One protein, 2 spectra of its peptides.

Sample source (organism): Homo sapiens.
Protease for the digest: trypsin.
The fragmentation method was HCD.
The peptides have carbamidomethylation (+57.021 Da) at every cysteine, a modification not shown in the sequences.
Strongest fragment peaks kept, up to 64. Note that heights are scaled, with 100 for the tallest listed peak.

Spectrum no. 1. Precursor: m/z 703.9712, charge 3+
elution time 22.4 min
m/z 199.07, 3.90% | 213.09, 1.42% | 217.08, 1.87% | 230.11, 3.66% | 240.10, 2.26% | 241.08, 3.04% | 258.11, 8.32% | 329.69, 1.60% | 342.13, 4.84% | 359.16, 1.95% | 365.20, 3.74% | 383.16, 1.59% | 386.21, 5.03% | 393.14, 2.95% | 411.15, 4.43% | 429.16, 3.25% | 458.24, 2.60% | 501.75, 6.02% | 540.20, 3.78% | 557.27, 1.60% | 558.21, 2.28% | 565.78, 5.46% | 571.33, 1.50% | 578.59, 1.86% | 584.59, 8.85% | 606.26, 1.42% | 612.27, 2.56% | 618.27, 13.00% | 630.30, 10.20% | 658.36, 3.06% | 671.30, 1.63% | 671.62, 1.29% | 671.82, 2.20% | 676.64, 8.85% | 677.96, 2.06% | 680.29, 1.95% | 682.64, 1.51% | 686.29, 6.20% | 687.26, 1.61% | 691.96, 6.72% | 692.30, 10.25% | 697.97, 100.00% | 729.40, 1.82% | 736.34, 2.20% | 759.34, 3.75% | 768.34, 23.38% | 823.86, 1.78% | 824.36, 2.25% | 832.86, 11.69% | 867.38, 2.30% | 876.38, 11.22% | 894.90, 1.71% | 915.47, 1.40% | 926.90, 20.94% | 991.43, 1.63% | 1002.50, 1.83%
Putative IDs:
* QETSEEM(+15.99)EQSGEASGKPNR, 0.99
Annotation: internal SE-H2O at 199.07 | internal SE at 217.08 | a2 at 230.11 | b2-H2O at 240.10 | b2-NH3 at 241.08 | b2 at 258.11 | y6^2 at 329.69 | b3-NH3 at 342.13 | b3 at 359.16 | y7^2 at 365.20 | y3 at 386.21 | b4-NH3 at 429.16 | y9^2 at 458.24 | y10^2 at 501.75 | y11-NH3^2 at 557.27 | b5-NH3 at 558.21 | y11^2 at 565.78 | y5 at 571.33 | y16^3 at 584.59 | y17^3 at 618.27 | y12^2 at 630.30 | y6 at 658.36 | precursor-CH4SO^3 at 682.64 | precursor-H2O^3 at 697.97 | y7 at 729.40 | y14-CH4SO^2 at 736.34 | y14-H2O^2 at 759.34 | y14^2 at 768.34 | y15-H2O^2 at 823.86 | y15-H2O^2 13C at 824.36 | y15^2 at 832.86 | y16-H2O^2 at 867.38 | y16^2 at 876.38 | y17-CH4SO^2 at 894.90 | y9 at 915.47 | y17^2 at 926.90 | y18^2 at 991.43 | y10 at 1002.50

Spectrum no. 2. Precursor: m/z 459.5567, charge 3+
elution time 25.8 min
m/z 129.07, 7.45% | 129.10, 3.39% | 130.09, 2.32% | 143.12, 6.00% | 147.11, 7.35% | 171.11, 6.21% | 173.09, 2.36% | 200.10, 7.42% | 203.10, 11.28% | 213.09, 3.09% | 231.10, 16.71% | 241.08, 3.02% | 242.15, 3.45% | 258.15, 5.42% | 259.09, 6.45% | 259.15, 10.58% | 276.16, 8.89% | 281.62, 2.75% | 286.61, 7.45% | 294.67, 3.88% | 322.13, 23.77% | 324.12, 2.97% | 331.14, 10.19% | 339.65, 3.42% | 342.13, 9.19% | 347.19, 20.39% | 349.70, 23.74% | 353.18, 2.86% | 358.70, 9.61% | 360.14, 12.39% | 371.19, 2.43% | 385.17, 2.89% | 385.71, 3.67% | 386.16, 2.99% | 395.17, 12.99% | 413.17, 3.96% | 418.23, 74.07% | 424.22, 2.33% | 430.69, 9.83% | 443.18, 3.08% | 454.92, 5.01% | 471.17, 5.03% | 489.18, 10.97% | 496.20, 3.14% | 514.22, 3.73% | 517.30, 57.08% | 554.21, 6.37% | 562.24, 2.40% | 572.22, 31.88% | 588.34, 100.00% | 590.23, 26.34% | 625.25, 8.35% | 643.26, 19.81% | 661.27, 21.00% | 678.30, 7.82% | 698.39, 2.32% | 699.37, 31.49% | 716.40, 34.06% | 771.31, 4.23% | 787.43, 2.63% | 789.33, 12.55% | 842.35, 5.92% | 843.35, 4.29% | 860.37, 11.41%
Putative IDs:
* TEEETAQAVAAEK, 0.99
Annotation: y1-H2O at 129.10 | y1-NH3 at 130.09 | internal AV-CO at 143.12 | y1 at 147.11 | internal AV at 171.11 | internal TA at 173.09 | internal AQ at 200.10 | a2 at 203.10 | b2-H2O at 213.09 | b2 at 231.10 | internal EE-H2O at 241.08 | internal AVA at 242.15 | y2-H2O at 258.15 | internal EE at 259.09 | y5^2 at 259.15 | y2 at 276.16 | y6^2 at 294.67 | b3-H2O at 342.13 | y3 at 347.19 | y7-H2O^2 at 349.70 | y7^2 at 358.70 | b3 at 360.14 | internal VAAE at 371.19 | y8-NH3^2 at 385.71 | y4 at 418.23 | b4-H2O at 471.17 | b4 at 489.18 | y5 at 517.30 | a5 at 562.24 | b5-H2O at 572.22 | y6 at 588.34 | b5 at 590.23 | b6-H2O at 643.26 | b6 at 661.27 | y7-H2O at 698.39 | y7-NH3 at 699.37 | y7 at 716.40 | b7-H2O at 771.31 | y8 at 787.43 | b7 at 789.33 | b8-H2O at 842.35 | b8-NH3 at 843.35 | b8 at 860.37

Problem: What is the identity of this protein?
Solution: PiggyBac transposable element-derived protein 1 (PGBD1, Q96JS3).

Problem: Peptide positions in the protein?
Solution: TEEETAQAVAAEK (219-231), QETSEEMEQSGEASGKPNR (272-290).

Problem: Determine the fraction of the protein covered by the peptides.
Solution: 32/809 residues (4%).